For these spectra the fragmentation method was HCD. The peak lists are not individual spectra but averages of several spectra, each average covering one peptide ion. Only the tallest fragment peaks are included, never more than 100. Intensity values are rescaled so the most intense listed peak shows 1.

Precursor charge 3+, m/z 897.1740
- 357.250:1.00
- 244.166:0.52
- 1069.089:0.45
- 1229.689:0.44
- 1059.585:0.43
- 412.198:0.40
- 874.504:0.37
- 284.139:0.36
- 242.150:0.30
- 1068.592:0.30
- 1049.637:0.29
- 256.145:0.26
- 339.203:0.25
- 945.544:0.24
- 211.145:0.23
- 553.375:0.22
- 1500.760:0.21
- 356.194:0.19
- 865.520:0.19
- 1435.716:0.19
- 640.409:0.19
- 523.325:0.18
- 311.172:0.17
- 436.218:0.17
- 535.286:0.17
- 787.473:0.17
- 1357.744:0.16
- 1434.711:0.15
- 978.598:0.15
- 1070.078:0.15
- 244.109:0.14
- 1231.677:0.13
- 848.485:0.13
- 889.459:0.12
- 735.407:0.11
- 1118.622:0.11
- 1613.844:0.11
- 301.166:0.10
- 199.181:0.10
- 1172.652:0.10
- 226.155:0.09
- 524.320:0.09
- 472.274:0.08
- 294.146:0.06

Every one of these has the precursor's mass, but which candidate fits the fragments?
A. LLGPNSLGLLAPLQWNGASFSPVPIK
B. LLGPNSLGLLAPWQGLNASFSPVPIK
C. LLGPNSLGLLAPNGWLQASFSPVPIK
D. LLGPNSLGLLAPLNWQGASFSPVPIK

B - LLGPNSLGLLAPWQGLNASFSPVPIK.

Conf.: 95%
Labelled peaks: y3 = 357.250, y5 = 553.375, y6 = 640.409, y7 = 787.473, y8 = 874.504, y9 = 945.544, y10 = 1059.585, y12 = 1229.689, y13 = 1357.744, b9 = 865.520, b10 = 978.598, b11 = 1049.637, b8-NH3 = 735.407, b9-NH3 = 848.485, a2 = 199.181, internal PI = 211.145, internal PW-CO = 256.145, internal PW = 284.139, internal GLNA = 356.194, internal PWQ = 412.198